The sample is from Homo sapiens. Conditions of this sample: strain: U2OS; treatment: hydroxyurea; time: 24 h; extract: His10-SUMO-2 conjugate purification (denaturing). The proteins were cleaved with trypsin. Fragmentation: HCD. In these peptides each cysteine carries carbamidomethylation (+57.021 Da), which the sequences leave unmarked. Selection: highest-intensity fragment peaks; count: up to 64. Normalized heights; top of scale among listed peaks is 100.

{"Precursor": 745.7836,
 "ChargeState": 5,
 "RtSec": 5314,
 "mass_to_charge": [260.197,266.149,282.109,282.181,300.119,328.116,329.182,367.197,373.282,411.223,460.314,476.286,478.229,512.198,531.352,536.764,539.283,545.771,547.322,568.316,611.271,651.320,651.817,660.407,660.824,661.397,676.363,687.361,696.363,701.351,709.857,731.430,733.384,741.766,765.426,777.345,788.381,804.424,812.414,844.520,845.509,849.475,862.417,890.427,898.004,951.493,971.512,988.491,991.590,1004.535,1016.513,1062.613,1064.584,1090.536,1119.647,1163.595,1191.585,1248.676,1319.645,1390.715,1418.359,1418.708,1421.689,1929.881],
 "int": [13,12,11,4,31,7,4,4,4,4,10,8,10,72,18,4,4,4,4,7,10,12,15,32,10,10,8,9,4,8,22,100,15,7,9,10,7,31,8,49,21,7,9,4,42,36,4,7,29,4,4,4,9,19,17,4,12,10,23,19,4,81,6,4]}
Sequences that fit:
1. TSCGNITRTVTQVPSDPDPPAPLAEGAFLAEASLLK as its M+1 isotope (highly likely)
PTMs: only the fixed ones; Calculated mass: 3722.8825 Da; Share of listed intensity explained: 73%; Bonds covered: 18 of 35; Species: Homo sapiens; Precursor neutral mass: 3723.882 Da (M+1 peak); Stretches of unproven order: T1-R8, T9-V10, P14-D18, P20-A21, P22-A24, A30-E31, L35-K36
Peak labels: 260.20 (y(2)), 266.15 (internal PPA), 282.11 (internal PSD-H2O), 282.18 (internal APL), 300.12 (internal PSD), 328.12 (internal DPD), 329.18 (internal NIT), 373.28 (y(3)), 411.22 (internal PLAE), 460.31 (y(4)), 476.29 (internal PPAPL), 478.23 (internal PDPPA), 512.20 (internal PSDPD), 531.35 (y(5)), 536.76 (b(10)-H2O^2), 539.28 (internal PLAEGA), 545.77 (b(10)^2), 547.32 (internal PPAPLA), 651.32 (b(12)-H2O^2), 651.82 (b(12)-NH3^2), 701.35 (b(13)-NH3^2), 709.86 (b(13)^2), 731.43 (y(7)), 765.43 (y(15)^2), 844.52 (y(8)), 849.48 (y(17)^2), 862.42 (a(8)), 890.43 (b(8)), 898.00 (y(18)^2), 991.59 (y(9)), 1062.61 (y(10)), 1090.54 (b(10)), 1119.65 (y(11)), 1191.59 (b(11)), 1248.68 (y(12)), 1319.65 (b(12)), 1390.72 (a(13)), 1418.71 (b(13)), 1929.88 (b(18))